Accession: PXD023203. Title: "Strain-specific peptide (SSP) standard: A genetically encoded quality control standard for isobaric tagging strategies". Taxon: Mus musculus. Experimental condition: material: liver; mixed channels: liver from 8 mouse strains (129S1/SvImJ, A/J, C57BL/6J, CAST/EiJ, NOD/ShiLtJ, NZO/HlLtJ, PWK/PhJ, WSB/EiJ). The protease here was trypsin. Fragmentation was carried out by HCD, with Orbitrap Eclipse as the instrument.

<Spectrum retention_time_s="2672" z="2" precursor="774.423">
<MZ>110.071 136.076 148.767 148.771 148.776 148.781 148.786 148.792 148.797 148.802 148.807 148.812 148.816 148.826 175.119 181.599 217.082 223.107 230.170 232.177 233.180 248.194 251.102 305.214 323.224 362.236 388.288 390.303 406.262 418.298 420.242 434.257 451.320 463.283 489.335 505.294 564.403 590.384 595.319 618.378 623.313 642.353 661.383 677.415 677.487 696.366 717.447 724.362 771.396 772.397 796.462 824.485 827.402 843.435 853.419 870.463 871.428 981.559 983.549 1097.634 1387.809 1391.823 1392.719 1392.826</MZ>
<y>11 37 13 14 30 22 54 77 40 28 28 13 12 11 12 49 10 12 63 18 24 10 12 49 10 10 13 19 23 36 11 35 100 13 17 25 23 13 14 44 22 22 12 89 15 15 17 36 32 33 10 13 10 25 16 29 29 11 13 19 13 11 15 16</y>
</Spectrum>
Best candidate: [+304.2071]-TGC[+57.0215]TFPEK[+304.2071] (0.99)
PTMs: a TMTpro tag on the N-terminus, carbamidomethylation on C3 and a TMTpro tag on K8
Theoretical neutral mass: 1546.8311 Da
Bonds covered: 6 of 7
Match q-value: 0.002
From protein: Adenosine kinase (Adk, P55264)
Taxon: Mus musculus
Neutral mass: 1546.831 Da
Order not fixed by the main ion series: P6-E7
Fragment assignments: 451.32 [y1], 677.42 [y3], 824.49 [y4], 406.26 [b1], 463.28 [b2], 623.31 [b3], 724.36 [b4], 871.43 [b5], 853.42 [b5-H2O], 595.32 [a3], 696.37 [a4], 843.44 [a5], 305.21 [tag ion]